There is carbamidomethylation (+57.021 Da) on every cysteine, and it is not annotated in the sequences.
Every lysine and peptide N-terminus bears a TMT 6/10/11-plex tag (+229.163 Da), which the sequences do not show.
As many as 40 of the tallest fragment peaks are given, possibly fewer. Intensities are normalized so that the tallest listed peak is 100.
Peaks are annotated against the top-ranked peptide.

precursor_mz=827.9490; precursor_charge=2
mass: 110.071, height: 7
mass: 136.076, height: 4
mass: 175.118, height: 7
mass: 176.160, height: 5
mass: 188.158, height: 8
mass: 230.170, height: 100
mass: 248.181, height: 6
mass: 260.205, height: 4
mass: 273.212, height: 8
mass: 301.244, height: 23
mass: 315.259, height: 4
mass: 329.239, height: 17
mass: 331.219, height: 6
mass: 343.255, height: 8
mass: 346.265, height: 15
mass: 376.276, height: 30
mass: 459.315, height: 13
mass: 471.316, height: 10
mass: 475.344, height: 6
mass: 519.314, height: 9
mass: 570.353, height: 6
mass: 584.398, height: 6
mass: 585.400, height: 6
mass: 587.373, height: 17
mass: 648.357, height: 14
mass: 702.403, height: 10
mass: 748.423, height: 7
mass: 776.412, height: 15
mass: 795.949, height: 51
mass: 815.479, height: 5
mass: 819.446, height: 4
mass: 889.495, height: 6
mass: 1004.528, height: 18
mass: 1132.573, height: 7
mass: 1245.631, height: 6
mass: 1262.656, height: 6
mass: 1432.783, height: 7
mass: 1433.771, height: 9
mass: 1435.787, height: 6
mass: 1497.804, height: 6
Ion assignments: y1 at 376.276, b1 at 329.239, b2 at 519.314, b3 at 648.357, b4 at 776.412, b5 at 889.495, b6 at 1004.528, b7 at 1132.573, y2-64 at 459.315, y3-64 at 587.373, y4-64 at 702.403, y5-64 at 815.479, y8-64 at 1262.656, a1 at 301.244, a4 at 748.423, p-64^2+ at 795.949, p-17^2+ at 819.446, intact tag at 230.170
Best candidate: VW[Trp->Kynurenin]EQIDQM[Oxidation]K - 90%
Modifications: oxidation to kynurenine on W2 and oxidation on M8
Elemental formula: C67[13C]8H121N15[15N]2O22S
Explained intensity: 70%
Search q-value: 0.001
Observed mass: 1653.883 Da

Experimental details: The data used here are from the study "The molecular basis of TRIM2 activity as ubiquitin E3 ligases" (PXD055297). Organisms in this study: Homo sapiens and Mus musculus. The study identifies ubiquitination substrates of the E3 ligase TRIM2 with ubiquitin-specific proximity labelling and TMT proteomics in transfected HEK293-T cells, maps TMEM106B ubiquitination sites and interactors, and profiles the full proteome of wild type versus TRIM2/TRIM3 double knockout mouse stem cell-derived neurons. Conditions of this sample: method: TMT isobaric labelling, high pH reversed-phase fractionation, nanoLC-MS/MS DDA; fraction: fraction 11. The enzyme used for digestion was trypsin. MS/MS fragmentation: HCD.